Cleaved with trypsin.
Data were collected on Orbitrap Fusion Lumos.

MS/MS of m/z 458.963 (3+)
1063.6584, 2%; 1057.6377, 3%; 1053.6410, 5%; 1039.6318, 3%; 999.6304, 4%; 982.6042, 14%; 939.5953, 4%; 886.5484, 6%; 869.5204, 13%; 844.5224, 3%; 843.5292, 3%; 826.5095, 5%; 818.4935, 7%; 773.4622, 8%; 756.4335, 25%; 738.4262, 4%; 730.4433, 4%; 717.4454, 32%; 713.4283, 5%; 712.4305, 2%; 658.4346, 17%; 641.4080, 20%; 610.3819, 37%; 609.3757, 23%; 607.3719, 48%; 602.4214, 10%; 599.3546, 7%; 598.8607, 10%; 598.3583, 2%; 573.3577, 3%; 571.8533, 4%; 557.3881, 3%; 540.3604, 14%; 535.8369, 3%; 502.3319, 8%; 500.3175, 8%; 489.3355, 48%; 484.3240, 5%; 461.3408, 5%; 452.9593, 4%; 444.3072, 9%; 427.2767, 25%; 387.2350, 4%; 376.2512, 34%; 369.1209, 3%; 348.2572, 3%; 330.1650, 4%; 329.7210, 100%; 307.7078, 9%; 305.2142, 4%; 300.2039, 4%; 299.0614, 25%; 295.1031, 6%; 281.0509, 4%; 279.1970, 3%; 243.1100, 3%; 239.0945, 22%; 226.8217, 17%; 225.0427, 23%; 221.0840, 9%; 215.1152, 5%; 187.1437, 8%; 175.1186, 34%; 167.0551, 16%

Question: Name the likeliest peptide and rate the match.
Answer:
1) [TMTpro]-ALLDTLLRR: firm, 99%

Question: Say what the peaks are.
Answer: y1 at 175.12, y3 at 444.31, y4 at 557.39, y4^2 at 279.20, y5 at 658.43, y5^2 at 329.72, y6 at 773.46, y6^2 at 387.24, y7 at 886.55, y8 at 999.63, y8^2 at 500.32, b1 at 376.25, b2 at 489.34, b3 at 602.42, b4 at 717.45, b5 at 818.49, y3-NH3 at 427.28, y4-NH3 at 540.36, y5-NH3 at 641.41, y6-NH3 at 756.43, y7-NH3 at 869.52, y8-NH3 at 982.60, a1 at 348.26, a2 at 461.34, precursor-H2O^3 at 452.96, int(LDT) at 330.17, int(TLLR) at 484.32, whole tag at 305.21

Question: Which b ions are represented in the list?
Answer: b1, b2, b3, b4 and b5.

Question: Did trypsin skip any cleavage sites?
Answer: Total missed: 1 (after R8).

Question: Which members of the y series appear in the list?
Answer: y1, y3, y4, y5, y6, y7 and y8.

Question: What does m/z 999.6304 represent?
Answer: The ion at m/z 999.6304 is y8, corresponding to the last 8 residues (LLDTLLRR), charge 1+.